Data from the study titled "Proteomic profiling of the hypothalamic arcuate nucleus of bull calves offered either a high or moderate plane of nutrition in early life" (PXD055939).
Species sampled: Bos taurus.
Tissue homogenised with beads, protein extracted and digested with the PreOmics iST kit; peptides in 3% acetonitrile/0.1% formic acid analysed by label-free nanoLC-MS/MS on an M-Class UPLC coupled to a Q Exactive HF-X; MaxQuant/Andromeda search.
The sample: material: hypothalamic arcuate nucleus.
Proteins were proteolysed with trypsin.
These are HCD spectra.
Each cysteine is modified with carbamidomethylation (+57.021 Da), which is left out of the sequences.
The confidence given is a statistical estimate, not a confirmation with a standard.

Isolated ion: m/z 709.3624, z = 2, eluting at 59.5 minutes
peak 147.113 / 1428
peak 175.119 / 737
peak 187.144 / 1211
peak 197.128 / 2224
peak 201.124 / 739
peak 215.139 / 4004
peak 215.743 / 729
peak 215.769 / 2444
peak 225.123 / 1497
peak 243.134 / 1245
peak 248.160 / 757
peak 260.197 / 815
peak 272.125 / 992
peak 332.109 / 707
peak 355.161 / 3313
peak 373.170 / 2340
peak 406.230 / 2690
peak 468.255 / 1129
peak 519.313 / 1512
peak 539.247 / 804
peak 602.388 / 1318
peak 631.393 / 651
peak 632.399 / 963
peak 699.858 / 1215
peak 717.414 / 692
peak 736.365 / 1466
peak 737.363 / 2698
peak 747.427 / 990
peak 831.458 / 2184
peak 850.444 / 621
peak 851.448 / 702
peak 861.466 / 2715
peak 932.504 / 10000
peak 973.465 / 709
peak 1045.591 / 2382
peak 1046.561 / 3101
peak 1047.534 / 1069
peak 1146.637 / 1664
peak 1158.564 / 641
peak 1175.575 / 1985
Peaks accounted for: 147.113 y1 +K; 248.160 y2 +T; 406.230 y4 +SA; 519.313 y5 +L; 632.399 y6 +L; 747.427 y7 +D; 861.466 y8 +N; 932.504 y9 +A; 243.134 b2 +EL; 1158.564 y11-NH3; 225.123 b2-H2O; 539.247 b5-H2O; 215.139 a2; 201.124 LS internal
Putative peptide: ELENANDLLSATK - 0.99
PTMs: none
Monoisotopic mass: 1416.7096 Da
Explained intensity: 43%
Bond coverage: 9 of 12
Protein's organism: Bos taurus
Precursor neutral mass: 1416.710 Da
Probable second peptide in the scan: GDVTITNDGATILK (2+, m/z 709.38): 260.197 y2; 272.125 b3; 373.170 b4; 602.388 y6; 717.414 y7; 831.458 y8; 1045.591 y10; 1146.637 y11